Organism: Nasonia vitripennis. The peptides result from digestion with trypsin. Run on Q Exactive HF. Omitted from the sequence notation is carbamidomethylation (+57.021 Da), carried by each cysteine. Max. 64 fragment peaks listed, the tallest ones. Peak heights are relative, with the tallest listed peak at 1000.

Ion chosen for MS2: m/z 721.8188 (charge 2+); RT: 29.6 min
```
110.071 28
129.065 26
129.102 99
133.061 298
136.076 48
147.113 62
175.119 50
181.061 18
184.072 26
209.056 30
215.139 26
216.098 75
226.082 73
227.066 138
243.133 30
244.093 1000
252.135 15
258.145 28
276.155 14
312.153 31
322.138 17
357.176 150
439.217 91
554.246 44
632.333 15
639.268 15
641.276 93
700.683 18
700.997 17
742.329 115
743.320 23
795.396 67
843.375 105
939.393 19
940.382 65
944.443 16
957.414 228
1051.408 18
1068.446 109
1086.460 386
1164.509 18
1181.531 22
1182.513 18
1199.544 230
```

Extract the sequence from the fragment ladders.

Since the precursor at m/z 721.8188 has charge 2+, its neutral mass is 1441.623 Da.

Reading from the C-terminal end, the y series starts at water plus a proton (19.018):
y1 147.113: +128.095 = K
y2 276.155: +129.042 = E
y3 439.217: +163.062 = Y
y4 554.246: +115.029 = D
y5 641.276: +87.030 = S
y6 742.329: +101.053 = T
y7 843.375: +101.046 = T
y8 957.414: +114.039 = N
y9 1086.460: +129.046 = E
y10 1199.544: +113.084 = L/I
Taking the last y ion from MH+ leaves 243.09 = a gap that fits D + Q, or E + N, or G + W (order open)

b ladder (N-terminus first), start = proton (1.007):
b2 244.093: +243.086 = a gap that fits D + Q, or E + N, or G + W (order open)
b3 357.176: +113.083 = L/I

That gives <243.086>LENTTSDYEK; these steps do not settle the rest. L = Leu or Ile.

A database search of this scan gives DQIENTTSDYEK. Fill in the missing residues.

DQ weighs 243.086, for the gap of 243.086.
The whole peptide comes to 1441.621 Da, against 1441.623 measured.

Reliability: 99%
Assigned peaks:
y1-H2O 129.102
Y immonium 136.076
y1 147.113
internal IE-CO 215.139
a2 216.098
b2-H2O 226.082
b2-NH3 227.066
internal IE 243.133
b2 244.093
y2-H2O 258.145
y2 276.155
b3 357.176
y3 439.217
y4 554.246
y5 641.276
y6 742.329
y7 843.375
y8-NH3 940.382
y8 957.414
y9-H2O 1068.446
y9 1086.460
y10-H2O 1181.531
y10-NH3 1182.513
y10 1199.544